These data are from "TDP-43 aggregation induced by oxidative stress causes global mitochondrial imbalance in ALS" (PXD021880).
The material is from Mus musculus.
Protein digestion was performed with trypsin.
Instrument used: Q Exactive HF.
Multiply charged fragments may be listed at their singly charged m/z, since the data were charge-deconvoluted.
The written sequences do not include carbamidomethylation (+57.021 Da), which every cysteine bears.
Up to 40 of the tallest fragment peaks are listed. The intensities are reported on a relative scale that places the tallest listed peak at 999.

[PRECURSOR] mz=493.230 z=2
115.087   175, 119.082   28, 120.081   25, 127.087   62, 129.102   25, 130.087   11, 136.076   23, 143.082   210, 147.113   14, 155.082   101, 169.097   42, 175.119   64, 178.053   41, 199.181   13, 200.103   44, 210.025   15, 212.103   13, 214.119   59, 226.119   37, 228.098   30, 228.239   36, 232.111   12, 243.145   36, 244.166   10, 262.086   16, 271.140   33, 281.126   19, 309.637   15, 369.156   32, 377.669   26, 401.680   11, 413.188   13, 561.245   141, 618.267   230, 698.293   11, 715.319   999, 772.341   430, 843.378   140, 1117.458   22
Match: AAAGPGPCER
Chance of being right: 0.99
Modifications: only the fixed ones | Calculated monoisotopic mass: 984.4447 Da | Intensity explained: 87% | Backbone bonds with an ion: 6 of 9 | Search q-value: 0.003 | Protein match: Sequestosome-1 (Sqstm1, Q64337) | Protein positions: 37-46 | Taxon: Mus musculus | Specificity: one end was not made by the enzyme | Stretches of unproven order: P7-E9
Peak labels:
115.087   175 = a2+, 119.082   28 = ?, 120.081   25 = ?, 127.087   62 = GP-CO internal, 129.102   25 = ?, 130.087   11 = ?, 136.076   23 = ?, 143.082   210 = b2+, 147.113   14 = ?, 155.082   101 = GP internal, 169.097   42 = ?, 175.119   64 = y1+, 178.053   41 = ?, 199.181   13 = ?, 200.103   44 = AAG internal, 210.025   15 = ?, 212.103   13 = GPG internal, 214.119   59 = b3+, 226.119   37 = AGP internal, 228.098   30 = ?, 228.239   36 = ?, 232.111   12 = ?, 243.145   36 = a4+, 244.166   10 = ?, 262.086   16 = ?, 271.140   33 = b4+, 281.126   19 = ?, 309.637   15 = y5++, 369.156   32 = ?, 377.669   26 = y7-H2O++, 401.680   11 = ?, 413.188   13 = y8-H2O++, 561.245   141 = y4+, 618.267   230 = y5+, 698.293   11 = y6-NH3+, 715.319   999 = y6+, 772.341   430 = y7+, 843.378   140 = y8+, 1117.458   22 = ?